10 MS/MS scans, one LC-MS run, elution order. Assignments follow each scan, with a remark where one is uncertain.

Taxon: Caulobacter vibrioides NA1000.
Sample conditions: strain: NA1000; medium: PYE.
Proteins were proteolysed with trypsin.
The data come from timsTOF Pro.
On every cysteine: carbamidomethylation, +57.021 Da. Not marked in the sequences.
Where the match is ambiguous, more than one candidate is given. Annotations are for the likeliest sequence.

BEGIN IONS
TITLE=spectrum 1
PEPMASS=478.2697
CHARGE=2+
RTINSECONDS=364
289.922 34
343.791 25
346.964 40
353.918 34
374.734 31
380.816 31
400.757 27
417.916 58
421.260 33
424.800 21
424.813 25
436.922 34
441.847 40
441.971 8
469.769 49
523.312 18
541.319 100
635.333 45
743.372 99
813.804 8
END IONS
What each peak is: 523.312 is y4-H2O; 541.319 is y4; 743.372 is y6
Ranking:
1. VLSDTHKR (confidence 0.55)
2. another sequence or form (confidence 0.45)

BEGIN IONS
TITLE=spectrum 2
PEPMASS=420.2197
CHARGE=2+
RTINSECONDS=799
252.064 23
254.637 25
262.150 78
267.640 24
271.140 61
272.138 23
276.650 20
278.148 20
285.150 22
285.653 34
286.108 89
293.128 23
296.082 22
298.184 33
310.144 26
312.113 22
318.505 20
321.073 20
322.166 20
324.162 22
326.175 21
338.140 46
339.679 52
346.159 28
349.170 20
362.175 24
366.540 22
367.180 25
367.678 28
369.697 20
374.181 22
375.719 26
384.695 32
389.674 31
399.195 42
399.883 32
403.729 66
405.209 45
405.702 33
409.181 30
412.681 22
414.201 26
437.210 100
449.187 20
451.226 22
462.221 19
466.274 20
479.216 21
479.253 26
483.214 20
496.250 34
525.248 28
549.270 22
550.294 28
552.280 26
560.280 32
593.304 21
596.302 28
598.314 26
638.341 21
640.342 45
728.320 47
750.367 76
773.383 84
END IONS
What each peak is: -
Ranking: unidentified

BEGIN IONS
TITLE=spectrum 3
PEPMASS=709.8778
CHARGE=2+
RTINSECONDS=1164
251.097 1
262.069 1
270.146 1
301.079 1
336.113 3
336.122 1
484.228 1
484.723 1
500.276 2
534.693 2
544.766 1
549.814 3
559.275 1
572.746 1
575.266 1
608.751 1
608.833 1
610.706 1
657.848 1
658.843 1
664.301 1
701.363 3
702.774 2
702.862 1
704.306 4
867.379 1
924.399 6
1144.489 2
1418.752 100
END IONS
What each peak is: 657.848 is y12-NH3^2; 701.363 is precursor-NH3^2; 1418.752 is precursor
Ranking:
1. SYNLNRPSAAVAR (confidence 0.50)
2. another sequence or form (confidence 0.50)

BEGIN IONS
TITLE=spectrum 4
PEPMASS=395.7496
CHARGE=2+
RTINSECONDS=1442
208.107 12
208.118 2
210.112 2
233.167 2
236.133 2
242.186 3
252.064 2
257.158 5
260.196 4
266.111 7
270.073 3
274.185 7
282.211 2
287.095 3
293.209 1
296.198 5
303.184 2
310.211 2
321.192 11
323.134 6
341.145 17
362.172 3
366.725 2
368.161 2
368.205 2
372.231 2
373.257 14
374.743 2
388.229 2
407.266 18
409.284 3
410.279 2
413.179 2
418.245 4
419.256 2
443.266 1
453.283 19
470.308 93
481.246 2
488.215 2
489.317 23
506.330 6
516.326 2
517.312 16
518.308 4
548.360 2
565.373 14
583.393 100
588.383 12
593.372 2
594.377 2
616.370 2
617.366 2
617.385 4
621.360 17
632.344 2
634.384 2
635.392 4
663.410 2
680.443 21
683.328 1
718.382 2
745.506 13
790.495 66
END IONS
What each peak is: -
Ranking: no confident match

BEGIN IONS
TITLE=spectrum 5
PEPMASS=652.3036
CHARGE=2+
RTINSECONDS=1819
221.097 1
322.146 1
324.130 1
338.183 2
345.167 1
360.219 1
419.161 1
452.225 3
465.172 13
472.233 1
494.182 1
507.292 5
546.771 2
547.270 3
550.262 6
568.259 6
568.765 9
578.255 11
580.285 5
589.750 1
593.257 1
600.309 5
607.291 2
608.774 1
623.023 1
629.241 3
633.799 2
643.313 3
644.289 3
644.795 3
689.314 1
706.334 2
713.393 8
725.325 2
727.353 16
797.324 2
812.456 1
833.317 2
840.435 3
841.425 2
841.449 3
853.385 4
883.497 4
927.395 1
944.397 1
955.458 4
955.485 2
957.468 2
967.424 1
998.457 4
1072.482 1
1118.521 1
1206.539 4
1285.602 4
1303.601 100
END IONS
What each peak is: -
Ranking: unknown

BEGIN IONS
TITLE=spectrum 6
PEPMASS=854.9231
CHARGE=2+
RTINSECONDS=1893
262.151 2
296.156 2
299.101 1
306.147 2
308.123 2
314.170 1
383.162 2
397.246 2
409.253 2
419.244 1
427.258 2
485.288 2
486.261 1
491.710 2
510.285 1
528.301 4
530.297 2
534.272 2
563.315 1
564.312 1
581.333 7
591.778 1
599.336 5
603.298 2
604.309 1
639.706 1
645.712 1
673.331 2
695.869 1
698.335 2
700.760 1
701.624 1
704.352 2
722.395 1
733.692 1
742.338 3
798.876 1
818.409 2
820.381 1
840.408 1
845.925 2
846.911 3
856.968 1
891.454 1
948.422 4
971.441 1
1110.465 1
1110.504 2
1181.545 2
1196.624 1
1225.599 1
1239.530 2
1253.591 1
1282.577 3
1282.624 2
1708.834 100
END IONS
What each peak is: 296.156 is b3-H2O; 314.170 is b3; 427.258 is b4; 510.285 is b5-H2O; 528.301 is b5; 698.335 is y11^2; 845.925 is precursor-H2O^2; 1181.545 is y9; 1282.577 is y10; 1708.834 is precursor
Ranking:
1. LAEITERRM[+15.9949]AAEM[+15.9949]R (confidence 0.40)
2. another sequence or form (confidence 0.60)

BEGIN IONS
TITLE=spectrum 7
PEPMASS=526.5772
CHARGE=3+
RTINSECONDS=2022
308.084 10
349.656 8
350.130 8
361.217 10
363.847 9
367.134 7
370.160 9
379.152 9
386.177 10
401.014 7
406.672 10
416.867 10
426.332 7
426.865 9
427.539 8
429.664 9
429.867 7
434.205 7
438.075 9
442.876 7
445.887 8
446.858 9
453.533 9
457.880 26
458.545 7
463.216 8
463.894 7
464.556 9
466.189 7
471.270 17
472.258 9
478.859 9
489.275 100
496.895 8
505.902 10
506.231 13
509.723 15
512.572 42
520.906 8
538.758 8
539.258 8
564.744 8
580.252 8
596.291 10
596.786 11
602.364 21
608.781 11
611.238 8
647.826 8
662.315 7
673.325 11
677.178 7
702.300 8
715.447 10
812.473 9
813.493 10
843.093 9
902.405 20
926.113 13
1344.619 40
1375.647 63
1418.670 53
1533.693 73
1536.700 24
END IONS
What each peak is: -
Ranking: no peptide assigned

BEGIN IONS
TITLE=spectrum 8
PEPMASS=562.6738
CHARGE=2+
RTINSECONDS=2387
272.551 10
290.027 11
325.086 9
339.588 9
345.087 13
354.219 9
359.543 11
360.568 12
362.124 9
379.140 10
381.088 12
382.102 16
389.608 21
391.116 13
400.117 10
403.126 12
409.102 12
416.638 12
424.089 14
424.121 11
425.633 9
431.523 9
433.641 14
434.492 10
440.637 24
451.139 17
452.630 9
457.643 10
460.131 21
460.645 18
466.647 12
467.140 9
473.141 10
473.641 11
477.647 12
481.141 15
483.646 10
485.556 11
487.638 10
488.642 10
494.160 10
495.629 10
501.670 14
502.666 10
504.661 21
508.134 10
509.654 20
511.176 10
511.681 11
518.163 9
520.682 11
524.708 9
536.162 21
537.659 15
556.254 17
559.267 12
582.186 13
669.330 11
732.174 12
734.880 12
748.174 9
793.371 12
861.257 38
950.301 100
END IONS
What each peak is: -
Ranking: not identified

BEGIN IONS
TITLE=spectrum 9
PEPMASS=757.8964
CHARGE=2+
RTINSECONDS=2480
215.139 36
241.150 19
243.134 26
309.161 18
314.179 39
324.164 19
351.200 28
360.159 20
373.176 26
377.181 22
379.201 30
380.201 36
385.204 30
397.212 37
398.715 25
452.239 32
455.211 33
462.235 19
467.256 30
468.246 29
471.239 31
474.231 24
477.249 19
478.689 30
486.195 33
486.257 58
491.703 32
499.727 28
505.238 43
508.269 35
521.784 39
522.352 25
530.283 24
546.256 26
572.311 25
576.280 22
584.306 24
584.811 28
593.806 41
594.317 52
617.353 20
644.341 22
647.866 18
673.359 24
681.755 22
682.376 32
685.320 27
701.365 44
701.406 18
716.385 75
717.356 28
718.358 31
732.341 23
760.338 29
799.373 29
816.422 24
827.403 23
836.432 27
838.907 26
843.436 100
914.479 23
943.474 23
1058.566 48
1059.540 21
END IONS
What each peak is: -
Ranking: unknown

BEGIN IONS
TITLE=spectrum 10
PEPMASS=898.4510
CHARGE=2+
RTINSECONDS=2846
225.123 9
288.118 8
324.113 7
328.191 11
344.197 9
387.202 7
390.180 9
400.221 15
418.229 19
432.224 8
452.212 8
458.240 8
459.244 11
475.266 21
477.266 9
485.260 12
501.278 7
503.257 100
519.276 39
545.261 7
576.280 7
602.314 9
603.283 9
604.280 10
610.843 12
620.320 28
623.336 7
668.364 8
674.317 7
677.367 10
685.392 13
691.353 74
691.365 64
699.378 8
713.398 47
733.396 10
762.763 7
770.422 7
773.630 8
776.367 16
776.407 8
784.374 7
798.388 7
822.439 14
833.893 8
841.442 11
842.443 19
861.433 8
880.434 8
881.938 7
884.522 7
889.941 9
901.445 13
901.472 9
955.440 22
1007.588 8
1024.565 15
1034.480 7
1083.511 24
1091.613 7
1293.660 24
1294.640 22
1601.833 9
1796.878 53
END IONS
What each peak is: -
Ranking: no peptide assigned